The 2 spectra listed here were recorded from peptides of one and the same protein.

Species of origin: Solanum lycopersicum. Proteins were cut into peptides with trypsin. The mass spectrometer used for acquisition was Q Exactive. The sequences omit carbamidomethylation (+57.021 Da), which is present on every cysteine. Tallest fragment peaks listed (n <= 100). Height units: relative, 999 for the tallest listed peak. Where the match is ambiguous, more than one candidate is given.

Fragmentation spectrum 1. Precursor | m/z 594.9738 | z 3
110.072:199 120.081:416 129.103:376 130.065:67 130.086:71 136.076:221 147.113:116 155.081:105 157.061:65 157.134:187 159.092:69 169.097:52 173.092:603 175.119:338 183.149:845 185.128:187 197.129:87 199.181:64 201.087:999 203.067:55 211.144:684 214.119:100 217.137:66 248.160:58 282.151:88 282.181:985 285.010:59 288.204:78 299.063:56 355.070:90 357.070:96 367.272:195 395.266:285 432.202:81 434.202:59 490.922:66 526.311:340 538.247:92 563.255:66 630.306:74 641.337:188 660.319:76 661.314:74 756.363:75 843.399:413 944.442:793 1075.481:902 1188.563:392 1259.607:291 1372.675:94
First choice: AEIPLAIMTSDDTHLR (99%)
Annotation:
175.119 → y1
288.204 → y2
526.311 → y4
641.337 → y5
756.363 → y6
843.399 → y7
944.442 → y8
1075.481 → y9
538.247 → y9^2
1188.563 → y10
1259.607 → y11
630.306 → y11^2
1372.675 → y12
201.087 → b2
173.092 → a2
157.134 → LA-CO internal
183.149 → IP-CO internal
185.128 → LA internal
203.067 → SD internal
211.144 → IP internal
282.181 → PLA internal
395.266 → IPLA internal
110.072 → immonium H

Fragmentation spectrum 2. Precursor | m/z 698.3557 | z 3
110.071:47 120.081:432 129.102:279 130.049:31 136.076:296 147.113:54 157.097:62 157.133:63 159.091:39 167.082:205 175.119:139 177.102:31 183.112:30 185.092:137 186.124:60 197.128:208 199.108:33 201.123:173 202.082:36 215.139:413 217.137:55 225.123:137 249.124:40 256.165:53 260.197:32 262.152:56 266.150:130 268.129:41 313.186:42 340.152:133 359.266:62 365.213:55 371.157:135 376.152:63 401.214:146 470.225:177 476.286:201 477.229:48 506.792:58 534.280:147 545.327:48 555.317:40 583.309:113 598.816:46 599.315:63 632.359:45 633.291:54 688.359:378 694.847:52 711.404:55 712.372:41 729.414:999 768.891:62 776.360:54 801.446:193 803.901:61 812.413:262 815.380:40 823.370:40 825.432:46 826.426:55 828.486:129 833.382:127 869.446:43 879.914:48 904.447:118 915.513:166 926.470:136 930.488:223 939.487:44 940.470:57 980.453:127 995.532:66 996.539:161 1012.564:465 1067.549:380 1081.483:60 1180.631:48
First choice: TGKNPYDGFTPSVPSGEVLK (99%)
Annotation:
147.113 → y1
260.197 → y2
359.266 → y3
545.327 → y5
632.359 → y6
729.414 → y7
365.213 → y7^2
828.486 → y8
915.513 → y9
1012.564 → y10
506.792 → y10^2
401.214 → b4
776.360 → b7
833.382 → b8
980.453 → b9
1081.483 → b10
633.291 → b12^2
129.102 → y1-H2O
711.404 → y7-H2O
995.532 → y10-NH3
815.380 → b8-H2O
371.157 → PSGE internal
376.152 → PYD internal
470.225 → PSGEV internal
583.309 → PSGEVL internal
120.081 → immonium F
136.076 → immonium Y

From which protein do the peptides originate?
UTP-monosaccharide-1-phosphate uridylyltransferase (A0A3Q7G5J5).

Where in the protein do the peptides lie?
TGKNPYDGFTPSVPSGEVLK (150-169), AEIPLAIMTSDDTHLR (269-284).

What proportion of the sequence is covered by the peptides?
They account for 36 of the protein's 414 residues (9%).